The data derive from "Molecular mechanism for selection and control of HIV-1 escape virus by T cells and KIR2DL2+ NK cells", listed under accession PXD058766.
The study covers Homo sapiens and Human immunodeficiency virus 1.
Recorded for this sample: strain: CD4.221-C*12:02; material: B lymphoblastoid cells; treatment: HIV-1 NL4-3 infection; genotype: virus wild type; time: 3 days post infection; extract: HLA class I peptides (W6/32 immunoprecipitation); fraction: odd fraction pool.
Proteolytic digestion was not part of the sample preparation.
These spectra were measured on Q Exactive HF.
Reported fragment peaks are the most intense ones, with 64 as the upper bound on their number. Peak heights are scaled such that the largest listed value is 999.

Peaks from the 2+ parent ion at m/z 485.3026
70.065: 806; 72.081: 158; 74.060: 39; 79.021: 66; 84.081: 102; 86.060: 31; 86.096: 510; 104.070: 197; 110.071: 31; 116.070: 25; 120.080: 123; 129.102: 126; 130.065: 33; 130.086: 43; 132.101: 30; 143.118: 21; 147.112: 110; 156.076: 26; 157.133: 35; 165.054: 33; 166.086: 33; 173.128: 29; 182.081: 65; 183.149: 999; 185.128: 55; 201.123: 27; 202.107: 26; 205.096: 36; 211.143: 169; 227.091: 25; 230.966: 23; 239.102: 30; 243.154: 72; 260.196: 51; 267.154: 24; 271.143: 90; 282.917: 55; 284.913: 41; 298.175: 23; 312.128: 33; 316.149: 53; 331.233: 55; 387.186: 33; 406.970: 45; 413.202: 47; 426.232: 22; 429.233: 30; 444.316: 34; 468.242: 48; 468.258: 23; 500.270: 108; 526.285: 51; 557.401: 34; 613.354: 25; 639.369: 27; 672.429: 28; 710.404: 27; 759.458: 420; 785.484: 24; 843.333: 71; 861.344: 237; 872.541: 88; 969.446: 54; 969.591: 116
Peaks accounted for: 70.065 -> imm. P | 84.081 -> imm. K-NH3 | 86.096 -> imm. L/I | 129.102 -> y1-H2O | 130.086 -> y1-NH3 | 147.112 -> y1 | 157.133 -> internal IA-CO | 173.128 -> internal IS-CO | 183.149 -> a2 | 185.128 -> internal IA | 201.123 -> internal IS | 211.143 -> b2 | 260.196 -> y2 | 298.175 -> b3 | 316.149 -> internal ISD | 331.233 -> y3 | 413.202 -> b4 | 429.233 -> internal ISDI | 444.316 -> y4 | 526.285 -> b5 | 557.401 -> y5 | 639.369 -> b6 | 672.429 -> y6 | 710.404 -> b7 | 759.458 -> y7 | 872.541 -> y8 | 969.591 -> p
Match: PISDIIAIK 99%
Calculated monoisotopic mass: 968.5906 Da
Precursor error: +0.0 ppm
Cleavages seen: 8 of 8
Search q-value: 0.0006
Source protein: Electron transfer flavoprotein subunit alpha, mitochondrial (ETFA, P13804)
Organism: Homo sapiens
Observed mass: 968.591 Da
Residues whose order the peaks leave open: none